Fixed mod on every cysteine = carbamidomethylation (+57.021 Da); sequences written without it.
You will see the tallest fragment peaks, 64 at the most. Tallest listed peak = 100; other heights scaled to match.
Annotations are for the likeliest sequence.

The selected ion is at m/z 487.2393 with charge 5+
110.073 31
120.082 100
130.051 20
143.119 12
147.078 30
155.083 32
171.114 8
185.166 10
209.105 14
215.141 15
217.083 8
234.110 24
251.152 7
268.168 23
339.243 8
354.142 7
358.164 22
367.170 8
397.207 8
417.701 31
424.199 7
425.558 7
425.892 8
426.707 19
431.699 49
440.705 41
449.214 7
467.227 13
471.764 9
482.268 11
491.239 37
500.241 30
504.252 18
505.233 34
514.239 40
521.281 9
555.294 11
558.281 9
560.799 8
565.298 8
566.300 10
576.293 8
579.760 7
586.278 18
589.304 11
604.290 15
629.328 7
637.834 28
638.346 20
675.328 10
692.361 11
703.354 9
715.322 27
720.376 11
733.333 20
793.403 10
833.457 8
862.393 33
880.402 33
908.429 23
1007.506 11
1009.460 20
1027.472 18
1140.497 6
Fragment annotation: {"147.078": "y1 +Q", "234.110": "y2 +S", "555.294": "y5 +IHA", "793.403": "y7 +TH", "397.207": "y7^2+", "908.429": "y8 +D", "1007.506": "y9 +V", "504.252": "y9^2+", "560.799": "y10^2+ +L", "589.304": "y11^2+ +G", "637.834": "y12^2+ +P", "425.558": "y12^3+", "703.354": "y13^2+ +M", "467.227": "b4", "604.290": "b5 +H", "733.333": "b6 +E", "367.170": "b6^2+", "880.402": "b7 +F", "440.705": "b7^2+", "1027.472": "b8 +F", "514.239": "b8^2+", "579.760": "b9^2+ +M", "130.051": "y1-NH3", "217.083": "y2-NH3", "424.199": "y4-H2O", "675.328": "y6-NH3", "449.214": "b4-H2O", "586.278": "b5-H2O", "715.322": "b6-H2O", "358.164": "b6-H2O^2+", "862.393": "b7-H2O", "431.699": "b7-H2O^2+", "1009.460": "b8-H2O", "505.233": "b8-H2O^2+", "1140.497": "b9-H2O", "215.141": "a2", "576.293": "a5", "143.119": "GL-CO internal", "155.083": "PG internal", "171.114": "GL internal", "209.105": "HA internal", "251.152": "HI internal", "268.168": "PGL internal", "354.142": "DTH internal", "482.268": "PGLVD internal", "110.073": "imm. H", "120.082": "imm. F", "425.892": "y12^3+ M+1"}
Candidate: ELSHHEFFMPGLVDTHIHASQ, probability 99%
Formula: C109H158N30O32S
Monoisotopic mass: 2431.1379 Da
Share of listed intensity explained: 80%
Protein match: Guanine deaminase (GDA, Q9Y2T3)
Organism: Homo sapiens
Precursor neutral mass: 2431.160 Da

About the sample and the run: The sample was sourced from Homo sapiens. Precursors were fragmented using HCD.